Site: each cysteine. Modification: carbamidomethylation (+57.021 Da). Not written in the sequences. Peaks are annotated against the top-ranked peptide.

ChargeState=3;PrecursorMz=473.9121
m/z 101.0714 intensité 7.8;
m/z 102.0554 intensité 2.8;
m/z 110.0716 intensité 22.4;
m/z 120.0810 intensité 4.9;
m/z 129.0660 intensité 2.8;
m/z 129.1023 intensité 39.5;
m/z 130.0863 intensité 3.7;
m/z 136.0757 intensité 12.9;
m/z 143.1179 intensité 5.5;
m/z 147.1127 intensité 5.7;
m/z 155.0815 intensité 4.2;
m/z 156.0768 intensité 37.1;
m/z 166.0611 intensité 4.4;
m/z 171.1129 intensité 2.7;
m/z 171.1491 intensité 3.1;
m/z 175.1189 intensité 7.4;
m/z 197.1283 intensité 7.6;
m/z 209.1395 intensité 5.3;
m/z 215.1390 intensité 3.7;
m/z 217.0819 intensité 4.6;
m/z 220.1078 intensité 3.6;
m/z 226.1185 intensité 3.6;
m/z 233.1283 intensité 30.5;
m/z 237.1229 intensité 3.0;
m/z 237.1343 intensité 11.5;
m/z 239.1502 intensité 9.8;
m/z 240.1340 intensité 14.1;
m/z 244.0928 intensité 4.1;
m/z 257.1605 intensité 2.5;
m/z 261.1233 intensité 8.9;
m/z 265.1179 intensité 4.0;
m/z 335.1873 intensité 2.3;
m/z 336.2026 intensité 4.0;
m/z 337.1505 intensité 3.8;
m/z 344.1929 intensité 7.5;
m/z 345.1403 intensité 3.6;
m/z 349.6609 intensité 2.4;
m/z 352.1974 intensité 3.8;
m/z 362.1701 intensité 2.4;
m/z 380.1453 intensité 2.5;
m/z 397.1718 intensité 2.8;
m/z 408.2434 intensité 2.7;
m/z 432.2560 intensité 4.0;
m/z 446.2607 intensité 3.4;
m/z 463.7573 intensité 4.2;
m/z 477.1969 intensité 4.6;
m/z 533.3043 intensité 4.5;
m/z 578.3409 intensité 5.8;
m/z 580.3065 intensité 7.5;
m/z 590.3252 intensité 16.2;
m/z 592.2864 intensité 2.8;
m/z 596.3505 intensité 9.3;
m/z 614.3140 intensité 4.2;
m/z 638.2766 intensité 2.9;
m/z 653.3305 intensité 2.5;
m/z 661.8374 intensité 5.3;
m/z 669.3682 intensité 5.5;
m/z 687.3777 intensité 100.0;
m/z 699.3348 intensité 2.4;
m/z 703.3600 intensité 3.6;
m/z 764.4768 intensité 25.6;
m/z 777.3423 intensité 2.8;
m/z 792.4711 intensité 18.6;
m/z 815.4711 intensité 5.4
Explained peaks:
y1 +R	175.1189
y4 +SGL	432.2560
y5 +T	533.3043
y6 +G	590.3252
y7 +P	687.3777
y7 2+	344.1929
y8 +K	815.4711
y8 2+	408.2434
y11 2+ +TDQ	580.3065
y12 2+ +Y	661.8374
b2 +PY	261.1233
b3 +T	362.1701
b4 +D	477.1969
y7-H2O	669.3682
y7-H2O 2+	335.1873
y9-NH3 2+	463.7573
y12-NH3 2+	653.3305
a2	233.1283
internal GL-CO	143.1179
internal PG	155.0815
internal GL	171.1129
internal TD	217.0819
internal YT-CO	237.1229
internal DQ	244.0928
internal QK	257.1605
internal YT	265.1179
internal TDQ	345.1403
internal YTD	380.1453
imm Q	101.0714
imm Y	136.0757
Best hit: PYTDQKPGTSGLR
Chance of being right: 99%
Runners-up: none in contention
Chemical formula: C61H98N18O21 | Calculated mass: 1418.7154 Da | Matched intensity: 50% | Bonds covered: 10 of 12 | From protein: Phosphoglucomutase 1 (efcab7, A0A671W698) | Residues: 71-83

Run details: Sample from Sparus aurata. Experimental condition: material: liver; trial: hypoxia; time: 48 h. The enzyme used for digestion was trypsin. The mass spectrometer used for acquisition was Q Exactive.